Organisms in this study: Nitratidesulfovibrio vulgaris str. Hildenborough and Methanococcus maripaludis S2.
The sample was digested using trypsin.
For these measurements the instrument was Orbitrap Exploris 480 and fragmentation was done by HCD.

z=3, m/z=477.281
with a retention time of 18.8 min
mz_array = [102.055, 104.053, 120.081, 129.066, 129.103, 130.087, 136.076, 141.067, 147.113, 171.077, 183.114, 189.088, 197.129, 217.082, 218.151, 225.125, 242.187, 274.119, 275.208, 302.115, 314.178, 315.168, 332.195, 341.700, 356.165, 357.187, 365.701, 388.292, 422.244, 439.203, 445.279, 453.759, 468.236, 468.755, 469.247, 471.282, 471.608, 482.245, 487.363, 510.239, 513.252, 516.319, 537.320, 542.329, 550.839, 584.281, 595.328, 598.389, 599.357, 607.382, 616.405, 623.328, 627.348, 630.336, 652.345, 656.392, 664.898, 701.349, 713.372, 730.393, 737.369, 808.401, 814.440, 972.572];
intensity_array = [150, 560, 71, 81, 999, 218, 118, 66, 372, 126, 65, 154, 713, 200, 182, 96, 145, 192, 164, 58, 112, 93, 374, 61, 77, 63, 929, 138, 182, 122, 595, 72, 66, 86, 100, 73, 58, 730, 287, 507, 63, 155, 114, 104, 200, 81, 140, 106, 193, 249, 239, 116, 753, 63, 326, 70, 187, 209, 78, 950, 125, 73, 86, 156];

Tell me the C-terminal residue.
K, lysine.

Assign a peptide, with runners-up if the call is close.
TDLKENLEVLKK
Estimated probability: 99%

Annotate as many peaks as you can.
102.06 -> immonium E, 129.10 -> y1-H2O, 130.09 -> y1-NH3, 147.11 -> y1, 189.09 -> a2, 217.08 -> b2, 275.21 -> y2, 388.29 -> y3, 471.28 -> prec-H2O+++, 471.61 -> prec-NH3+++, 487.36 -> y4, 542.33 -> y9-NH3++, 550.84 -> y9++, 598.39 -> y5-H2O, 607.38 -> y10++, 616.41 -> y5, 664.90 -> y11++, 701.35 -> b6, 814.44 -> b7, 972.57 -> y8

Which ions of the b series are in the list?
b2, b6 and b7.

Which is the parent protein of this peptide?
RNA 2',3'-cyclic phosphodiesterase (LigT, Q6LZL3, Methanococcus maripaludis), residues 11 to 22.

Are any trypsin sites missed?
The count is 2, after K4 and K11.

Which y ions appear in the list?
y1, y2, y3, y4, y5, y8, y9, y10 and y11.